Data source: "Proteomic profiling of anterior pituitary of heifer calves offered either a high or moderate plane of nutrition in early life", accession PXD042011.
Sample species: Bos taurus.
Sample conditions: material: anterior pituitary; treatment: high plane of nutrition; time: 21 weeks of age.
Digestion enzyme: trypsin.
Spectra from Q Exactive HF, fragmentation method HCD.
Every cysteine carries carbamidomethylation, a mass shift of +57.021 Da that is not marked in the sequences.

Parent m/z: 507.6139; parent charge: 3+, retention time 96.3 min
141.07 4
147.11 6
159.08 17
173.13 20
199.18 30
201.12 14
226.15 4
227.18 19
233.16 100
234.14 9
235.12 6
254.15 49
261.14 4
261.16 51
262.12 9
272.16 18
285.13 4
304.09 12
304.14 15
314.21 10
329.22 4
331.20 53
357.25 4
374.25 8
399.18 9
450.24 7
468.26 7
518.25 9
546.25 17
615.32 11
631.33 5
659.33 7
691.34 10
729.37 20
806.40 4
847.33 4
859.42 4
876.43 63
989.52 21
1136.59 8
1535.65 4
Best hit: ASLLFIFNFHPSK - almost certain
Formula: C75H109N17O17
Explained intensity: 87%
Cleavages seen: 11 of 12
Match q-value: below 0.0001
Neutral mass: 1519.820 Da
Fragment ions: {"141.07": "b2-H2O", "147.11": "y1", "159.08": "b2", "173.13": "int SL-CO", "199.18": "int LL-CO", "201.12": "int SL", "227.18": "int LL", "233.16": "int LF-CO", "234.14": "y2", "235.12": "int HP", "254.15": "b3-H2O", "261.16": "int LF", "262.12": "int FN", "272.16": "b3", "285.13": "int FH", "314.21": "int SLL", "331.20": "y3", "374.25": "int LLF", "399.18": "int NFH", "450.24": "y4-H2O", "468.26": "y4", "546.25": "int FNFH", "615.32": "y5", "729.37": "y6", "876.43": "y7", "989.52": "y8", "1136.59": "y9"}